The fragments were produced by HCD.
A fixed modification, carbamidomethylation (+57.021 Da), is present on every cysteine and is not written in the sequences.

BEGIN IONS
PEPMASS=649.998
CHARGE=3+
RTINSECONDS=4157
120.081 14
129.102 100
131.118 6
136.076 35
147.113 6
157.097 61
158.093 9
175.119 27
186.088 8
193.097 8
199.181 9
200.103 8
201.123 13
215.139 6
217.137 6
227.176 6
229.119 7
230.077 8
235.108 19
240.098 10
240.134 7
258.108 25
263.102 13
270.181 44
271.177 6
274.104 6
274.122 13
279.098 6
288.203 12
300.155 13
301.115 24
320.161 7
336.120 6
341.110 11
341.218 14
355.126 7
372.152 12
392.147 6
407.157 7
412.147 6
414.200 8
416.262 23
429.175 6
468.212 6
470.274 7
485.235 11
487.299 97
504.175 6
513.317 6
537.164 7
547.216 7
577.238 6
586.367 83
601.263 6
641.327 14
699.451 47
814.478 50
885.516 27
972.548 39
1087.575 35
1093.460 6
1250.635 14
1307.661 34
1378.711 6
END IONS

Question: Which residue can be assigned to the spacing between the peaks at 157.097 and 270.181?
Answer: The separation is 113.084, consistent with leucine or isoleucine (L/I) at residue mass 113.084.

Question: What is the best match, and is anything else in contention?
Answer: (+43.01)-IIADNAGYDSADLVAQLR
Match confidence: very high
Also possible: -

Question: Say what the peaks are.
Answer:
m/z 129.102: a1
m/z 136.076: immonium Y
m/z 157.097: b1
m/z 158.093: y1-NH3
m/z 175.119: y1
m/z 186.088: internal NA
m/z 200.103: internal AQ
m/z 201.123: internal DL-CO
m/z 229.119: internal DL
m/z 230.077: internal DN
m/z 270.181: b2
m/z 271.177: y2-NH3
m/z 274.104: internal DSA
m/z 279.098: internal YD
m/z 288.203: y2
m/z 300.155: internal IAD
m/z 301.115: internal ADN
m/z 336.120: internal GYD
m/z 341.218: b3
m/z 372.152: internal ADNA
m/z 407.157: internal AGYD
m/z 414.200: internal IADN
m/z 416.262: y3
m/z 470.274: y4-NH3
m/z 487.299: y4
m/z 586.367: y5
m/z 641.327: b6
m/z 699.451: y6
m/z 814.478: y7
m/z 885.516: y8
m/z 972.548: y9
m/z 1087.575: y10
m/z 1250.635: y11
m/z 1307.661: y12

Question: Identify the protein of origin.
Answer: T-complex protein 1 subunit beta (CCT2, P78371), residues 449 to 466.